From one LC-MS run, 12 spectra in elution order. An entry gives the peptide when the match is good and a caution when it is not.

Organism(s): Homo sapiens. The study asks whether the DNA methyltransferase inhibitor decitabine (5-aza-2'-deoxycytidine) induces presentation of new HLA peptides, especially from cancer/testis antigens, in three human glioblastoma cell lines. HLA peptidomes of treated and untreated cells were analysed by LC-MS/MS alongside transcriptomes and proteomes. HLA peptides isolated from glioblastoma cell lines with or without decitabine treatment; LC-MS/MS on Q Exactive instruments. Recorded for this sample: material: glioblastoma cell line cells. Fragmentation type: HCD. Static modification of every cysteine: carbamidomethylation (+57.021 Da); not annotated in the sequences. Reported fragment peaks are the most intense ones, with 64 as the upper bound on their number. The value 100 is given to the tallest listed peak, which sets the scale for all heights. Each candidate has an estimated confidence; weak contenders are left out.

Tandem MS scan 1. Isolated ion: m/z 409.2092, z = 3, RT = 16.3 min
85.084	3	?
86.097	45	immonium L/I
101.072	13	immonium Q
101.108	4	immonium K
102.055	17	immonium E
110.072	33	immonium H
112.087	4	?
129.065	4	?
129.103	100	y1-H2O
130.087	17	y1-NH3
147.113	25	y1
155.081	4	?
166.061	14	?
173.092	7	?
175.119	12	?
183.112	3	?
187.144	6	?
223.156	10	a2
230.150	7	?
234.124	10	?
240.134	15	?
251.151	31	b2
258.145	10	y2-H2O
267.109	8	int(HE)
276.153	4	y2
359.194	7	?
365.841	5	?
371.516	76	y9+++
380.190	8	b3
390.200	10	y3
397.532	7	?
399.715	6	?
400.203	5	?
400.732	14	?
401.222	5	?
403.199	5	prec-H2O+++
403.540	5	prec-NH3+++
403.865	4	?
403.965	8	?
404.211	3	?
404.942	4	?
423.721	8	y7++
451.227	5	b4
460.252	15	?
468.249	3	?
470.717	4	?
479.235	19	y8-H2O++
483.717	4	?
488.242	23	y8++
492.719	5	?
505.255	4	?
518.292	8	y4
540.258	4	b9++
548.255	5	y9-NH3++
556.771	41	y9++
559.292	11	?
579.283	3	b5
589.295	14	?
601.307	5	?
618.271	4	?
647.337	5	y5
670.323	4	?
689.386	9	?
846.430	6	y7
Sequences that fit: {"LHEAQEKNEK": 0.90}
Theoretical neutral mass: 1224.6099 Da
From protein: Cytospin-A (SPECC1L, Q69YQ0)
Residues: 778-787
Residues the ladder does not order: none

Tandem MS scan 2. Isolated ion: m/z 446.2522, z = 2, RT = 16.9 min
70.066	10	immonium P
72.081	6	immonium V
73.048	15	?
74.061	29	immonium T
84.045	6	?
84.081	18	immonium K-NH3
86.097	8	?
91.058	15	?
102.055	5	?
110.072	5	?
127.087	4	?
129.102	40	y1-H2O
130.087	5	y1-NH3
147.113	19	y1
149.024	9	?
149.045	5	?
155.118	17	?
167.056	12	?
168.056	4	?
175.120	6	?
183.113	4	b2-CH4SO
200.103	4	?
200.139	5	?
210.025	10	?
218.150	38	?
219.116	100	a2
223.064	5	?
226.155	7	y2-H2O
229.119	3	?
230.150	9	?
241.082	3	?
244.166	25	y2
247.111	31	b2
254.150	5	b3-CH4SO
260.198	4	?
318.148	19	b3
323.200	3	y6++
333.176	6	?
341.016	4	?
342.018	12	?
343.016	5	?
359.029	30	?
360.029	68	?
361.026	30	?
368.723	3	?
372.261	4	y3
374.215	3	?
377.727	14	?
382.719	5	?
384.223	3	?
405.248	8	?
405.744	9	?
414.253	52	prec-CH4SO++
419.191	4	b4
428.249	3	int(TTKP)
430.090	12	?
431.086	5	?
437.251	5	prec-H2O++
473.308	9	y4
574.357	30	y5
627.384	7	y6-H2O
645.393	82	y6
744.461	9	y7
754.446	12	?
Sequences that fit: {"M(+15.99)VATTKPK": 0.99}
Theoretical neutral mass: 890.4895 Da
From protein: Nucleolar and coiled-body phosphoprotein 1 (NOLC1, Q14978)
Residues: 441-448
Residues the ladder does not order: none

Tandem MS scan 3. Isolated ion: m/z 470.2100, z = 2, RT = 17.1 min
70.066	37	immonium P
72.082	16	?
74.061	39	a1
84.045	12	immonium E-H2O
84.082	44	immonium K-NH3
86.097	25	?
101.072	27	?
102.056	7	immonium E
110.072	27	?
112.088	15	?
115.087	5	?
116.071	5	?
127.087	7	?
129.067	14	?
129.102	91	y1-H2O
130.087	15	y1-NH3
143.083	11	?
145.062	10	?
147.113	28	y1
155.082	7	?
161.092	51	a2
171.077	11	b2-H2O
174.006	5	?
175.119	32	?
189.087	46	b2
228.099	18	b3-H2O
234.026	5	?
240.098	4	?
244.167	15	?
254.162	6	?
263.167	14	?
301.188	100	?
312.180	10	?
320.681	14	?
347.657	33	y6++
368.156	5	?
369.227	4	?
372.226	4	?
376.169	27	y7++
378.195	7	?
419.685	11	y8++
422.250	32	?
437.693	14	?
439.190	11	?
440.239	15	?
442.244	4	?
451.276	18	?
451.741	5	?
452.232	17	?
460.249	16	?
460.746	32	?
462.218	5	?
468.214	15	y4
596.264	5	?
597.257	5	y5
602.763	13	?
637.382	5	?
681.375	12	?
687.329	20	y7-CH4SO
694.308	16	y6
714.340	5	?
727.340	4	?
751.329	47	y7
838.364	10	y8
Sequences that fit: {"TSGPESSM(+15.99)K": 0.99}
Theoretical neutral mass: 938.4015 Da
From protein: Pogo transposable element with ZNF domain (POGZ, Q7Z3K3)
Residues: 351-359
Residues the ladder does not order: S6-M8

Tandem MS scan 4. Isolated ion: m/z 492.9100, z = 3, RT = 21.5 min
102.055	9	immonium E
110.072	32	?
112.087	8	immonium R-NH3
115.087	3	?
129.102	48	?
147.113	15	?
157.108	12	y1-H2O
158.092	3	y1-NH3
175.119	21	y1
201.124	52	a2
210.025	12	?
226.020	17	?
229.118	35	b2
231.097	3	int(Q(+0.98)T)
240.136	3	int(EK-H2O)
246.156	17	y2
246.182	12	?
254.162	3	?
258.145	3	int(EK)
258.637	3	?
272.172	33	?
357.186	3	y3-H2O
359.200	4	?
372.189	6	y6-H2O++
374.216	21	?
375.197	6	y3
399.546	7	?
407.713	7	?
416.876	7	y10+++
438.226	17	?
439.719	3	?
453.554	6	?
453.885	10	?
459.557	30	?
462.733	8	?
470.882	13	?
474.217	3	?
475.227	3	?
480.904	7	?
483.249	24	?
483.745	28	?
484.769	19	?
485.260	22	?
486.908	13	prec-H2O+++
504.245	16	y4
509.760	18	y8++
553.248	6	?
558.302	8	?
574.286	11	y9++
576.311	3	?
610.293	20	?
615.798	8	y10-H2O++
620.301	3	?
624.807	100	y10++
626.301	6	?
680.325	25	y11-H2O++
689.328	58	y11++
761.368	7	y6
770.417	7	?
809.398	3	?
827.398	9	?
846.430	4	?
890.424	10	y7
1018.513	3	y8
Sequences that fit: {"VQ(+0.98)TEKEEKEEAR": 0.99}
Theoretical neutral mass: 1475.7104 Da
From protein: Pre-mRNA-processing factor 40 homolog A (PRPF40A, O75400)
Residues: 446-457
Residues the ladder does not order: E7-K8

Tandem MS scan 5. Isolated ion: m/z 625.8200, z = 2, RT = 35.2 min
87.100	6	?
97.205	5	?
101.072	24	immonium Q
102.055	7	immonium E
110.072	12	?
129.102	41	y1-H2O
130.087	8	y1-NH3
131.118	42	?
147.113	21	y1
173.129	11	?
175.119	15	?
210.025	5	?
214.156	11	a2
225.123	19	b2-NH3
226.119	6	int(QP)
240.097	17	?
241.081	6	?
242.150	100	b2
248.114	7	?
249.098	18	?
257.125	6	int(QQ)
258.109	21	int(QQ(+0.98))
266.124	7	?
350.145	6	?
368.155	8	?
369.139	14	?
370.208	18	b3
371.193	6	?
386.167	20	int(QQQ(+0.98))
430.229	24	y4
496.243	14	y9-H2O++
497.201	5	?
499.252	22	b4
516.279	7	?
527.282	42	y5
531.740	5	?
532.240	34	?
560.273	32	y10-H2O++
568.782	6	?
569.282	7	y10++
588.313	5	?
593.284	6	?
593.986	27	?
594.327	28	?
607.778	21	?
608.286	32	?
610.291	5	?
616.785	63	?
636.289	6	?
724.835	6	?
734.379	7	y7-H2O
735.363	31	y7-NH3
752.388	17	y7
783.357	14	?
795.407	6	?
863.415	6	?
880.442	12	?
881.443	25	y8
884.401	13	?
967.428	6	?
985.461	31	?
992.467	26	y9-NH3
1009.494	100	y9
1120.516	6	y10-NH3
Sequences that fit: {"IQQQ(+0.98)QPPPGEK": 0.75, "IQQ(+0.98)QQPPPGEK": 0.15}
From protein: Valine--tRNA ligase (VARS1, P26640)
Residues: 253-263

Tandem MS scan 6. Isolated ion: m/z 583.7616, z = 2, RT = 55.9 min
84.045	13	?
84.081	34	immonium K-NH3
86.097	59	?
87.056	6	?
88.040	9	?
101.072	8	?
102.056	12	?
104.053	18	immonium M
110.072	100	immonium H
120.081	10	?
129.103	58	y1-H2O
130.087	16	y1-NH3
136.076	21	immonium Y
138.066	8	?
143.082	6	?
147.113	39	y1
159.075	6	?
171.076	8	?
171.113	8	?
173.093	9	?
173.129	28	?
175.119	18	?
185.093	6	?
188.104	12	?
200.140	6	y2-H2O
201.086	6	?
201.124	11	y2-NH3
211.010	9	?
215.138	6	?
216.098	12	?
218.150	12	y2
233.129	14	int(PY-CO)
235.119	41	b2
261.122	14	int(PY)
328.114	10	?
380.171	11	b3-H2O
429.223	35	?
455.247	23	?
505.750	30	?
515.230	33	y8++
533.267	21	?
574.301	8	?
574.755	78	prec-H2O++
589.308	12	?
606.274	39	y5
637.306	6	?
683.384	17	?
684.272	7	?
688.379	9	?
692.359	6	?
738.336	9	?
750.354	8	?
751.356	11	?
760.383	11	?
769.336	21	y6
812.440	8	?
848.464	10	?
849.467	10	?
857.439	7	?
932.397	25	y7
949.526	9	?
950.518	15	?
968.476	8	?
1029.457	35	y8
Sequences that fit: {"HPYYPCMAK": 0.99}
Theoretical neutral mass: 1165.5049 Da
From protein: Ubiquitin carboxyl-terminal hydrolase 24 (USP24, Q9UPU5)
Residues: 2155-2163
Residues the ladder does not order: P5-M7

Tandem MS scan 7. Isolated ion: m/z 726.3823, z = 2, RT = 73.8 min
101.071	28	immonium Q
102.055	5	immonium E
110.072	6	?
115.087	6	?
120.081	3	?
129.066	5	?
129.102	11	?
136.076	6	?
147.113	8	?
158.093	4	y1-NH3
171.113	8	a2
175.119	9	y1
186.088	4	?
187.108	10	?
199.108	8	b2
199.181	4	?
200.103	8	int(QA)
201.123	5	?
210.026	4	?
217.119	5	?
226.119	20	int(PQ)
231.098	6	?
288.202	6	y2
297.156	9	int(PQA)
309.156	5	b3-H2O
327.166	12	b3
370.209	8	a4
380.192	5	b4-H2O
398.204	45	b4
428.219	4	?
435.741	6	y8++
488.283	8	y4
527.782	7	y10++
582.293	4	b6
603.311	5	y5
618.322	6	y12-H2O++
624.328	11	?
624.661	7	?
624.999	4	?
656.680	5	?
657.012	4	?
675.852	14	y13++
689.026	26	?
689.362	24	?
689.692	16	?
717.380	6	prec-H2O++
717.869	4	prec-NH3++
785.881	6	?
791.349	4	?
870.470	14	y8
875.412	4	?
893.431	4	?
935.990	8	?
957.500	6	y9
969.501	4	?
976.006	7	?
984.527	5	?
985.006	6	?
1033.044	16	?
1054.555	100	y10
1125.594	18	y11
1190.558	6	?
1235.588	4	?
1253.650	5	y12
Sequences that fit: {"TPQAPSPAVDAEIR": 0.99}
Theoretical neutral mass: 1450.7416 Da
From protein: Nestin (NES, P48681)
Residues: 393-406
Residues the ladder does not order: P7-V9, A11-E12

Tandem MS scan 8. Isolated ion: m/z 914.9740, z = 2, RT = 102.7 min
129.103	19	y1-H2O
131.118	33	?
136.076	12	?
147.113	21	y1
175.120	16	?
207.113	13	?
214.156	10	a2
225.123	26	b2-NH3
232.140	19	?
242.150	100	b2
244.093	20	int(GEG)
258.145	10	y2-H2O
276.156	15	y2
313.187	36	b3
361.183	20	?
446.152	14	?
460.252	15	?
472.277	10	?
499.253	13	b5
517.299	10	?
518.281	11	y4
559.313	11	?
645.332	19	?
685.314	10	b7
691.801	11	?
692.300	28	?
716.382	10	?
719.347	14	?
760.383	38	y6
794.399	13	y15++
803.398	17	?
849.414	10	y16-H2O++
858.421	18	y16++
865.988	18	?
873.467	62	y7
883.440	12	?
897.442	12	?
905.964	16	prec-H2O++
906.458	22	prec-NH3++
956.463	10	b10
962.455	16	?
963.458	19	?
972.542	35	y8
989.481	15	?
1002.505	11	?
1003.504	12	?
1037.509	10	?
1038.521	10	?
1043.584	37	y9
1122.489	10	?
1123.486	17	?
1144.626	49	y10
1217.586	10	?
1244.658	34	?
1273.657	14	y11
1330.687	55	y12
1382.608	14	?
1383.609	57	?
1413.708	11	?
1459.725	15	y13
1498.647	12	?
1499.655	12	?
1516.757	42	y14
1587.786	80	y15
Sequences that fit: {"IQAGEGETAVLNQLQ(+0.98)EK": 0.40, "IQAGEGETAVLNQ(+0.98)LQEK": 0.30, "IQAGEGETAVLN(+0.98)QLQEK": 0.30}
From protein: Early endosome antigen 1 (EEA1, Q15075)
Residues: 553-569

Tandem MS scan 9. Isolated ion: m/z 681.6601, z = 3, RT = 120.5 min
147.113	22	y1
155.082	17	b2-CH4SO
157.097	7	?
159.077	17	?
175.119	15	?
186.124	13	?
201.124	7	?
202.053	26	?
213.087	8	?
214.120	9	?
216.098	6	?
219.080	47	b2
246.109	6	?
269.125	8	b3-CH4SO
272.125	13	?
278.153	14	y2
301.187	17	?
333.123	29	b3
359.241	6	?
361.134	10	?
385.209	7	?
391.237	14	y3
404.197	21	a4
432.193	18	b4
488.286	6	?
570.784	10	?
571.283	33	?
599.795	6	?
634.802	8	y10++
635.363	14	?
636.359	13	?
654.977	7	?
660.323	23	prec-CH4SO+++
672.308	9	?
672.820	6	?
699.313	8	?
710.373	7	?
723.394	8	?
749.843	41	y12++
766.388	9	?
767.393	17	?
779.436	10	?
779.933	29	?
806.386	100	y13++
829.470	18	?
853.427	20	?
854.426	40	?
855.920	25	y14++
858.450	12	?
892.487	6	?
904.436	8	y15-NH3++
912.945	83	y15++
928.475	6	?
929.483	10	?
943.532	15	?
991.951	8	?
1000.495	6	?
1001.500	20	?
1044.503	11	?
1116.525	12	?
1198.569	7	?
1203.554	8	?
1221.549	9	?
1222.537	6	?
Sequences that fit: {"AM(+15.99)NVLTEAEERYNDLMK": 0.99}
Theoretical neutral mass: 2041.9449 Da
From protein: Structural maintenance of chromosomes protein 2 (SMC2, O95347)
Residues: 987-1003
Residues the ladder does not order: A1-M2, T6-E7, A8-D14

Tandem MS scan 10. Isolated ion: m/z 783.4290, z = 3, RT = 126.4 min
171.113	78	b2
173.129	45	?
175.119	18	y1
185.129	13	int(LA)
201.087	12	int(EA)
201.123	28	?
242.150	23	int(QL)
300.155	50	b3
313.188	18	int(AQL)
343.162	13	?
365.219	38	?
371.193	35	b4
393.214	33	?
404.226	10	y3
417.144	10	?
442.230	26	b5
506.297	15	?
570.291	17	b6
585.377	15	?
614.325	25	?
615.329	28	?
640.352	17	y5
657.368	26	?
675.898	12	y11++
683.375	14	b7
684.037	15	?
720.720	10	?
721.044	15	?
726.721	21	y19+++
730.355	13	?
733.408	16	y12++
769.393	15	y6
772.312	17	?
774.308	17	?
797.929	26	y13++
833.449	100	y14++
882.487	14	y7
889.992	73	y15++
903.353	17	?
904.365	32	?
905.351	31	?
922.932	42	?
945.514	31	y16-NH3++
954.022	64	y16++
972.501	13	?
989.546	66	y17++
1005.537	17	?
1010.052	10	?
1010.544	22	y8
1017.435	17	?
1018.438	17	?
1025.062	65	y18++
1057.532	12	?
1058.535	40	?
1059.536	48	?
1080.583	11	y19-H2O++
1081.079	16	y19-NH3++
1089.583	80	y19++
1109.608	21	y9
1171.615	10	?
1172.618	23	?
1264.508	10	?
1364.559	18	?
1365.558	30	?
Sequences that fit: {"AVEAAQLAEDLKVQLEHVQTR": 0.99}
Theoretical neutral mass: 2347.2496 Da
From protein: E3 ubiquitin-protein ligase BRE1B (RNF40, O75150)
Residues: 863-883
Residues the ladder does not order: A1-V2, L11-K12, H17-V18, Q19-T20

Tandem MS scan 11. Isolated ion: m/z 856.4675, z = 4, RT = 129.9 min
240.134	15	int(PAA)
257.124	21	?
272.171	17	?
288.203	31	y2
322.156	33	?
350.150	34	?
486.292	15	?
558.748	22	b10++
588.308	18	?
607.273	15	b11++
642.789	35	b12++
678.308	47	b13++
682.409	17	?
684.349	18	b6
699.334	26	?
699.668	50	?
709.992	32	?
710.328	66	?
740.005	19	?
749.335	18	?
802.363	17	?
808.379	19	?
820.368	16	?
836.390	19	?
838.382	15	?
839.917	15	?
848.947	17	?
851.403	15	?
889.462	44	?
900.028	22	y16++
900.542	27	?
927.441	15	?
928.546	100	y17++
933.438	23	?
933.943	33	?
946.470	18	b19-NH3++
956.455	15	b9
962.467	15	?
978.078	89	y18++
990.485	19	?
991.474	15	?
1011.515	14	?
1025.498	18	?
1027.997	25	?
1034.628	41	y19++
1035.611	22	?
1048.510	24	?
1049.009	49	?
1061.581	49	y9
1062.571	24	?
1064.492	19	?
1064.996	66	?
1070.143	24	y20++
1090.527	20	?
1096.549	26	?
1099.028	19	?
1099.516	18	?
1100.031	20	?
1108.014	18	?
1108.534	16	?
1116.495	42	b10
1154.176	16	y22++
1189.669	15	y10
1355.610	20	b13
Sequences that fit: {"AYQAIHSGQCPAAIVGGINVLLKPNTSVQFLR": 0.90}
Theoretical neutral mass: 3421.8293 Da
From protein: Fatty acid synthase (FASN, P49327)
Residues: 171-202
Residues the ladder does not order: A1-H6, S7-Q9, G17-L22, P24-F30, L31-R32

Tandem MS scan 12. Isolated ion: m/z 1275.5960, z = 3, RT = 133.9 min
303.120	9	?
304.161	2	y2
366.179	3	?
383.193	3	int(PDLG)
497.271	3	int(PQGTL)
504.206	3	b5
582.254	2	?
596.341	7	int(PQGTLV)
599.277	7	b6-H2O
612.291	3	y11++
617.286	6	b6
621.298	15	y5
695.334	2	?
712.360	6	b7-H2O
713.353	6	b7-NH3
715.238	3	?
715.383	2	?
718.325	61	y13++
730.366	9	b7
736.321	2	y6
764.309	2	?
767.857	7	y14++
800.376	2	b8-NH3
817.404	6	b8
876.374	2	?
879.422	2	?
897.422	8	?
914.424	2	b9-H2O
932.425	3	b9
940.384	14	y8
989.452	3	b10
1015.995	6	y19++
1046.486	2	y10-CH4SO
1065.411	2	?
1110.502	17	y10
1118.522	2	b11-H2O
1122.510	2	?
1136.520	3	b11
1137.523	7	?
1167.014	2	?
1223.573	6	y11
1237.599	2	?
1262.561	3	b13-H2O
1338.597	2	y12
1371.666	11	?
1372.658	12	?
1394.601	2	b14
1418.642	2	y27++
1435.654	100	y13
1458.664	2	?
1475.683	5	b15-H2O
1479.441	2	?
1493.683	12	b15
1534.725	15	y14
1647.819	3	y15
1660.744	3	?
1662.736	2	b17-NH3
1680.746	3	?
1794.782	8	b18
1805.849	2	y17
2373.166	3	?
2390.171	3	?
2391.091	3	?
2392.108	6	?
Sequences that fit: {"SSQNSLLSDGFGSNVGEDPQGTLVPDLGLGM(+15.99)DGPYER": 0.99}
Theoretical neutral mass: 3823.7483 Da
From protein: Tensin-3 (TNS3, Q68CZ2)
Residues: 515-551
Residues the ladder does not order: S1-S5, G12-N14, G16-D18, P19-Q20, G21-T22, G28-L29, G30-M31, G33-Y35, E36-R37